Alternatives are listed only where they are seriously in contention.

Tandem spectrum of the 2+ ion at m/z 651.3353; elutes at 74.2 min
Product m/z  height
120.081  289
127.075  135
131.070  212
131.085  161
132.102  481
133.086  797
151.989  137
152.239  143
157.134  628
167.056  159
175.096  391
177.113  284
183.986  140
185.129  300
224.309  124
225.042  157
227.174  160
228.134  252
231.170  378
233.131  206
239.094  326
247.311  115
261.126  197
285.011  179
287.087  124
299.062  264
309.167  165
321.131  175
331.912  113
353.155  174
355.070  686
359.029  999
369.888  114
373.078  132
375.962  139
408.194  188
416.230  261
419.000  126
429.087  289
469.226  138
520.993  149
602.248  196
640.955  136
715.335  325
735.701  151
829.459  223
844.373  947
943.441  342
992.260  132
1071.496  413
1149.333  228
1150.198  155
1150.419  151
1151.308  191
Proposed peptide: YPDPELEVQVL
Reliability: almost certain
PTMs: none
Calculated monoisotopic mass: 1300.6551 Da
Mass error: +0.7 ppm
Intensity explained: 27%
Cleavages seen: 8 of 10
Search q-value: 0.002
Protein: TNF receptor-associated factor 4 (TRAF4, Q9BUZ4)
Position in protein: 67-77
Order taken from the database: Y1-P2, D3-P4
Identified fragments: b7 at 844.37, y1 at 132.10, b9 at 1071.50, y2 at 231.17, b8 at 943.44, b6 at 715.34, y7 at 829.46, a2 at 233.13, b2 at 261.13, b5 at 602.25, int(PELE) at 469.23

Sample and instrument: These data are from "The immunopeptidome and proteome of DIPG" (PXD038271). Derived from Homo sapiens. Conditions of this sample: strain: SU-DIPG27; material: cultured cells; health: diffuse intrinsic pontine glioma; medium: tumor stem medium; extract: HLA-A2 peptide pull-down (BB7.2); method: Q Exactive Plus, nanoLC-MS/MS DDA. No protease step here; the peptides were measured undigested. Peptide fragmentation: HCD.